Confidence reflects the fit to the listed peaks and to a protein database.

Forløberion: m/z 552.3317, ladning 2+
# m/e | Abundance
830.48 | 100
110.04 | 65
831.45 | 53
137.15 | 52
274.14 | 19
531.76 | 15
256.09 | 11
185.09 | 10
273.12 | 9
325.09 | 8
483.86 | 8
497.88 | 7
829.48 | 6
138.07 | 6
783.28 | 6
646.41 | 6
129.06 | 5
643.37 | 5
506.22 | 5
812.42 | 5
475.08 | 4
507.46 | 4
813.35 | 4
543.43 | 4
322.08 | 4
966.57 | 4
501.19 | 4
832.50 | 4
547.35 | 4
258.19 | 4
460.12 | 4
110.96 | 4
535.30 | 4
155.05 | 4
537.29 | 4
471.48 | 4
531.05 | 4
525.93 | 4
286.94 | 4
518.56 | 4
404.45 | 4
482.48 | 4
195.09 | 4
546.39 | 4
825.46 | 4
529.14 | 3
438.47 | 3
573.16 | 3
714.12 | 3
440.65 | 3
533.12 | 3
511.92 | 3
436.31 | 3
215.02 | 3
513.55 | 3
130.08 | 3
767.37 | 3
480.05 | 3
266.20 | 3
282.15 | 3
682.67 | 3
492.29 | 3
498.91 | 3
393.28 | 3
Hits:
1) HK[+8.0142]PNLIAHR[+10.0083] - 99%
Modified residues: a heavy SILAC label on K2 and a heavy SILAC label on R9 | Chemical formula: C36[13C]12H80N12[15N]6O11 | Matched intensity: 39% | Bonds covered: 6 of 8 | Order not shown by the fragments: P3-L5
Peak labels:
- 185.09: y1
- 256.09: b2-H2O
- 274.14: b2
- 322.08: y2
- 393.28: y3
- 506.22: y4
- 812.42: y7-H2O
- 830.48: y7
- 831.45: y7 isotope
- 966.57: y8

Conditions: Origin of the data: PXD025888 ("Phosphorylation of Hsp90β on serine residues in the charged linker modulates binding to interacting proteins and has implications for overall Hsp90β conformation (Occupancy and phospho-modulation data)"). Derived from Homo sapiens. Instrument = Orbitrap Fusion. Fragment m/z values are accurate only to about 0.5.